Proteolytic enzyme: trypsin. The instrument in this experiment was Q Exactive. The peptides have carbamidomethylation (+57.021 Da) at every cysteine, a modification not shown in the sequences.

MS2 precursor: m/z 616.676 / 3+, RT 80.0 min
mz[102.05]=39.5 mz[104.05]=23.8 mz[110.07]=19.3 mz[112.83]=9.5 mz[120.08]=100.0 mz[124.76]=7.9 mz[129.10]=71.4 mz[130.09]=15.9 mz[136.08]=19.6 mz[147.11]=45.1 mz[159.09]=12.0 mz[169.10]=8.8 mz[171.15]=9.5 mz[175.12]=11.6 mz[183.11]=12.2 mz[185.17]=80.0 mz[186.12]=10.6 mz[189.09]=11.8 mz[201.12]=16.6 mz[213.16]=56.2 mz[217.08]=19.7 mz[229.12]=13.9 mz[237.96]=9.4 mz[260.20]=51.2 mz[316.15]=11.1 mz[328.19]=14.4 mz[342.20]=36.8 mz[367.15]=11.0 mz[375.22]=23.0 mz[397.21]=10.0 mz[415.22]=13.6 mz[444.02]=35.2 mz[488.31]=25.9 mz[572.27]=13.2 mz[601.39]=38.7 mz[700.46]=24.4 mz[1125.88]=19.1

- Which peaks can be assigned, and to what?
    102.05 Imm-E
  104.05 Imm-M
  129.10 y1-H2O
  130.09 y1-NH3
  147.11 y1
  183.11 int LS-H2O
  185.17 a2
  189.09 int SE-CO
  201.12 int LS
  213.16 b2
  217.08 int SE
  229.12 int ID
  260.20 y2
  316.15 int IDS
  328.19 b3
  342.20 int LLD
  375.22 y3
  397.21 b4-H2O
  415.22 b4
  488.31 y4
  601.39 y5
  700.46 y6

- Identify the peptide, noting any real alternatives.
  VIDSSSMLSEVVLLDLK (confidence 99%)

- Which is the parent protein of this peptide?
  P83100 family protein (HMPREF9195_00864, A0AA87NV34, Treponema medium), residues 441 to 457.

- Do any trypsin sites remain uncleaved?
  Zero.